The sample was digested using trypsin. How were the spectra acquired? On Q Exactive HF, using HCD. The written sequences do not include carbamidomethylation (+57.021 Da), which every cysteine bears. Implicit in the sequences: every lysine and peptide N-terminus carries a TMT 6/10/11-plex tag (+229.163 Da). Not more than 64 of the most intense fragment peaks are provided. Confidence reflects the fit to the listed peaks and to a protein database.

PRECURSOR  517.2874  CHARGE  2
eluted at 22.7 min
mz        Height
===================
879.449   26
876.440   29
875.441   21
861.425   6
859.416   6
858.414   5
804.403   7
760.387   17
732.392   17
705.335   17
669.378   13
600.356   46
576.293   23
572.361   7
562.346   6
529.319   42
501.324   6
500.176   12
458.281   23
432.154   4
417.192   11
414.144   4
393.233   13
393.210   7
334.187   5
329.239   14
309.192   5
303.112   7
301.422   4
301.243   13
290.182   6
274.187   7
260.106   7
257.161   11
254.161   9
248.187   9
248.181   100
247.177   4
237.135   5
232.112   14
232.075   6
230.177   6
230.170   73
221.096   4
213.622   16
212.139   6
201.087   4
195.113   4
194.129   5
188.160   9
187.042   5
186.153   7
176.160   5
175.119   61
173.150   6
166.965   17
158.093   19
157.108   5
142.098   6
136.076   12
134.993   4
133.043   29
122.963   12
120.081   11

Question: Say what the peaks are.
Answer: 133.043 immonium C(cam), 157.108 y1-H2O, 158.093 y1-NH3, 175.119 y1, 230.170 tag ion, 257.161 y2-NH3, 274.187 y2, 301.243 a1, 303.112 int. AAC, 329.239 b1, 417.192 y3-NH3, 432.154 int. EAAC, 458.281 b2, 501.324 a3, 529.319 b3, 572.361 a4, 576.293 y5, 600.356 b4, 705.335 y6, 732.392 a5, 760.387 b5

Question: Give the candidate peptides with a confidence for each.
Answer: VEAACVR
Certainty: 0.99

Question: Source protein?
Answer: Calcium-binding and coiled-coil domain-containing protein 1 (Calcoco1, Q8CGU1), residues 53 to 59.

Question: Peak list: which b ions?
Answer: b1, b2, b3, b4 and b5.

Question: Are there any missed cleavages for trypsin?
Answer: No.